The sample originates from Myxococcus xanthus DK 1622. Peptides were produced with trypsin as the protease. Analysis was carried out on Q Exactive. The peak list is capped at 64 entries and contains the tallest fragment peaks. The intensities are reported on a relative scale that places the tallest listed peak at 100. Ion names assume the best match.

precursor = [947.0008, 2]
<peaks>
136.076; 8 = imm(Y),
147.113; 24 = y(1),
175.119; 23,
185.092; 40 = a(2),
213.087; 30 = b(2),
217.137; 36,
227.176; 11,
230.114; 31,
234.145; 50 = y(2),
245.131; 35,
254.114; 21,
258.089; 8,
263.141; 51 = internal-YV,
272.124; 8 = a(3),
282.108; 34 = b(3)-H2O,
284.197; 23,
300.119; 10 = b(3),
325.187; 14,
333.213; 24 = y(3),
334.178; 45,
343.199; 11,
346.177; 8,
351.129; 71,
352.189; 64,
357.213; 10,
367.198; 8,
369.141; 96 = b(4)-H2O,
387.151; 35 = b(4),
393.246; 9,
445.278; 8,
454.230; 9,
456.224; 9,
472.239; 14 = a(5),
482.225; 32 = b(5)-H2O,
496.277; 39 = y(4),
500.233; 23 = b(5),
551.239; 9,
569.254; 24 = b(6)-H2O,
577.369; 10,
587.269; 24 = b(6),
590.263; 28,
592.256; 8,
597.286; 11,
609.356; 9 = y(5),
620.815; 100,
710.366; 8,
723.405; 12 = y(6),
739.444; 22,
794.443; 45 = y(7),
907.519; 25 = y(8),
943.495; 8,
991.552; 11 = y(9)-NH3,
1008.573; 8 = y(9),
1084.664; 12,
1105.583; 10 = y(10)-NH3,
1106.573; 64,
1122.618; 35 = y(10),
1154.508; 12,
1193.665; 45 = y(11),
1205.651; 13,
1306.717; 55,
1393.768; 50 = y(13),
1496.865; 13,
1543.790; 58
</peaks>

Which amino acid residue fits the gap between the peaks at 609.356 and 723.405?
Spacing 114.049 -> asparagine (N), residue mass 114.043.

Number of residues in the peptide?
It contains 18 residues.

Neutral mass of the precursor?
By the relation M = (m/z − 1.00728) × 2, M is 1891.987 Da.

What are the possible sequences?
DPSSISLANTLANLYVSK
Estimated confidence: 0.99

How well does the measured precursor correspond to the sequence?
We calculate m/z 947.0018, so the error is -1.1 ppm.